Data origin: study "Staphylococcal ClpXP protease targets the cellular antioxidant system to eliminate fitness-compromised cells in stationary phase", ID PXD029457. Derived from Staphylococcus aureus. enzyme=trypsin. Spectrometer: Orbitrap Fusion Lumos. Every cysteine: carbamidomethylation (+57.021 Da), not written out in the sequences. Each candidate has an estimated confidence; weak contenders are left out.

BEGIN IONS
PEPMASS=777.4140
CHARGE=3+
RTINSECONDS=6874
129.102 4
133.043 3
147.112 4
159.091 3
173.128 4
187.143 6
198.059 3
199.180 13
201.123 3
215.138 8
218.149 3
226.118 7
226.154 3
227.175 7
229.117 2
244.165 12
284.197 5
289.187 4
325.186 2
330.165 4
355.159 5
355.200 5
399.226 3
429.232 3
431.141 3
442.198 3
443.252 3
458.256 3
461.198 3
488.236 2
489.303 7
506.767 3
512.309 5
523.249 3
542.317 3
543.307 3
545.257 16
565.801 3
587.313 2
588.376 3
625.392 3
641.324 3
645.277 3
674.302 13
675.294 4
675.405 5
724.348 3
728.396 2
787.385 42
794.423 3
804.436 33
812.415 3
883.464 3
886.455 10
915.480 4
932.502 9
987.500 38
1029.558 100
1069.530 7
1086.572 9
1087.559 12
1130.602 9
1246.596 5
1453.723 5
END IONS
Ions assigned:
  129.10 y1-H2O
  147.11 y1
  159.09 immonium W
  187.14 a2
  201.12 y2-NH3
  215.14 b2
  218.15 y2
  226.12 internal PQ
  229.12 internal LD
  289.19 y3
  330.17 internal TLD
  355.16 internal PQE
  399.23 internal SITP
  429.23 internal TLDV
  443.25 b4
  489.30 y5
  506.77 y10-NH3^2
  542.32 b5
  565.80 y11^2
  588.38 y6
  675.41 y7
  728.40 b6
  804.44 y8
  886.46 y17-NH3^2
  915.48 y9-NH3
  932.50 y9
  1029.56 y10
  1069.53 b10-H2O
  1130.60 y11
Candidate sequences:
1. LTLDVWTNGSITPQESVSLAAK (almost certain)
Modified residues: none; Elemental formula: C103H168N26O35; Calculated monoisotopic mass: 2329.2165 Da; Error: +1.6 ppm; Intensity explained: 51%; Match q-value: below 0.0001; Source protein: DNA-directed RNA polymerase subunit alpha (rpoA, P66705); Location: 194-215; Organism: Staphylococcus aureus; Order taken from the database: L1-T2, L3-D4, T7-I11, S18-L19